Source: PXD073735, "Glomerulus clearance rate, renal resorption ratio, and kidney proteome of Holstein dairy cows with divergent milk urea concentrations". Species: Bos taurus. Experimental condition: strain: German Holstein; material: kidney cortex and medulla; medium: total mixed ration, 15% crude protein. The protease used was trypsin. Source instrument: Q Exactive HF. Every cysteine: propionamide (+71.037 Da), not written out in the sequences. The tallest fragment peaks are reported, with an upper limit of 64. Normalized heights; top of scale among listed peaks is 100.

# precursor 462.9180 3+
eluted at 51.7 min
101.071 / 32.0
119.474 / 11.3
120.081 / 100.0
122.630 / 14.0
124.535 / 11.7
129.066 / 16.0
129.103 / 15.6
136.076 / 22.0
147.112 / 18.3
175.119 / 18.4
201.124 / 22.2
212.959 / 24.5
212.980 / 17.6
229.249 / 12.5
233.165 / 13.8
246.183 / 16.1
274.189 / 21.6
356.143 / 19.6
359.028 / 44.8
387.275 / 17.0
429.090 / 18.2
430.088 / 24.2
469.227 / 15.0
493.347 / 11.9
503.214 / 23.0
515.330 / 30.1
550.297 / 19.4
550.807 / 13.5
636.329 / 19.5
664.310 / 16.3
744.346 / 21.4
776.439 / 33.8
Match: FPEEIQQQIVR
Confidence: confident
PTMs: none
Precursor error: +1.3 ppm
Intensity explained: 42%
Cleavages seen: 6 of 10
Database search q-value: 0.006
Protein: AP-3 complex subunit sigma-2 (AP3S2, Q1JQA3)
Position in protein: 23-33
Order taken from the database: F1-E4, I5-Q6
Assignments: immonium Q 101.071, immonium F 120.081, y1 175.119, y2 274.189, int(PEE) 356.143, y3 387.275, int(PEEI) 469.227, b4 503.214, y4 515.330, b6 744.346